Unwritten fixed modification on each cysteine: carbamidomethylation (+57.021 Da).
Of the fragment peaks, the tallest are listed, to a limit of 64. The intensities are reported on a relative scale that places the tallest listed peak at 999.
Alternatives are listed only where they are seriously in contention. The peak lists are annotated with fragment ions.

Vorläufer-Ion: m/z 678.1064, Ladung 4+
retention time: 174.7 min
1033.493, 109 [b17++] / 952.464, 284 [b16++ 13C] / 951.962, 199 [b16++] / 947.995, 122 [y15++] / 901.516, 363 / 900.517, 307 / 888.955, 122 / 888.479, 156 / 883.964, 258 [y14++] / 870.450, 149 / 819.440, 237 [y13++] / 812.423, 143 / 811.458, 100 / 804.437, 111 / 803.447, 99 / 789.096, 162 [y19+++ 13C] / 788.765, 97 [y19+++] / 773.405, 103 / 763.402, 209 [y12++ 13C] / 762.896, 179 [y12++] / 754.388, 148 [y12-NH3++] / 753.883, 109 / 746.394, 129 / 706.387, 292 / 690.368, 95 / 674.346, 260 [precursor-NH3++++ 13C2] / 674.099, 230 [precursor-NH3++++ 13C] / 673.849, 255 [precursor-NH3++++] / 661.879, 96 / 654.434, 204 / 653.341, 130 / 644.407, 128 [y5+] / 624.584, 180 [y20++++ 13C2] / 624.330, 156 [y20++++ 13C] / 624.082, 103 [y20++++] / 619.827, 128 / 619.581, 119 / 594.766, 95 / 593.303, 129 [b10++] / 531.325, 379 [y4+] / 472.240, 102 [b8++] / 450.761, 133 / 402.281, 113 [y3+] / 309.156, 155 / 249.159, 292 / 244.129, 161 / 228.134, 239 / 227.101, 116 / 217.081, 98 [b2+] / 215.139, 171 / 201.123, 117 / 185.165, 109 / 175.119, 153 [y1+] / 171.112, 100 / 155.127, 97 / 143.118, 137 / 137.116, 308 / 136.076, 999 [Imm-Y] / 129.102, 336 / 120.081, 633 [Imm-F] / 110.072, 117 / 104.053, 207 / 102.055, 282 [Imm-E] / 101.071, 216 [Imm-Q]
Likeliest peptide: TN(deam)EKVELQELNDRFANYIEKVR
Reliability: 98%
Runners-up: nothing close
Modified residues: deamidation on N2
Elemental formula: C118H189N33O40
Calculated monoisotopic mass: 2708.3770 Da
Error: +7.2 ppm
Matched intensity: 52%
Source protein: Desmin (DES, P17661)
Organism: Homo sapiens
Measured neutral mass: 2708.396 Da
Order taken from the database: T1-N2, K4-L7, N11-N16, K20-V21

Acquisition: The sample was sourced from Homo sapiens. Conditions of this sample: material: prostate tissue (FFPE radical prostatectomy); extract: whole cell protein extract, SAX fractionated; method: Super-SILAC spike-in reference, Q Exactive. The sample was digested using trypsin. Fragmentation used: HCD.